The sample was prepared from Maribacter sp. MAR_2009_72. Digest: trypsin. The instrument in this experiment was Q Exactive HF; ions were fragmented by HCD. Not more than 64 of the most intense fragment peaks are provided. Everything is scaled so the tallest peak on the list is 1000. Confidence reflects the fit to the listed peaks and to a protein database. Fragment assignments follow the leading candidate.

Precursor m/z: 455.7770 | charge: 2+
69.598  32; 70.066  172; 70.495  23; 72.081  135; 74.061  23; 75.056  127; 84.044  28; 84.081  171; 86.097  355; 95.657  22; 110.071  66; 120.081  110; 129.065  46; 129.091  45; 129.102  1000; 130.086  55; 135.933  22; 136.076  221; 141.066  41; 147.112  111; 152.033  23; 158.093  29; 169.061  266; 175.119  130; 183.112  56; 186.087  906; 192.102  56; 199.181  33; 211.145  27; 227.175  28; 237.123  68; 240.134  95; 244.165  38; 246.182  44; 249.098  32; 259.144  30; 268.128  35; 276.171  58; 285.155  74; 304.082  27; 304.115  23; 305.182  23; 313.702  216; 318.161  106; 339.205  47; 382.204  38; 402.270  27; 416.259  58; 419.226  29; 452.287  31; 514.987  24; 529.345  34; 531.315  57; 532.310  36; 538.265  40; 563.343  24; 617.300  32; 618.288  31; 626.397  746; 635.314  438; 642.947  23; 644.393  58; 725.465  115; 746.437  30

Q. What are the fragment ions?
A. 70.066: P immonium | 72.081: V immonium | 84.044: Q-NH3 immonium | 86.097: L/I immonium | 158.093: a2+ | 169.061: b2-NH3+ | 175.119: y1+ | 186.087: b2+ | 211.145: internal PL | 268.128: b3-NH3+ | 285.155: b3+ | 313.702: y5++ | 339.205: internal PLQ | 382.204: b4+ | 416.259: y3+ | 452.287: internal PLQI | 529.345: y4+ | 626.397: y5+ | 725.465: y6+

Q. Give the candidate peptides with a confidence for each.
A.
1) GQVPLQIR 99%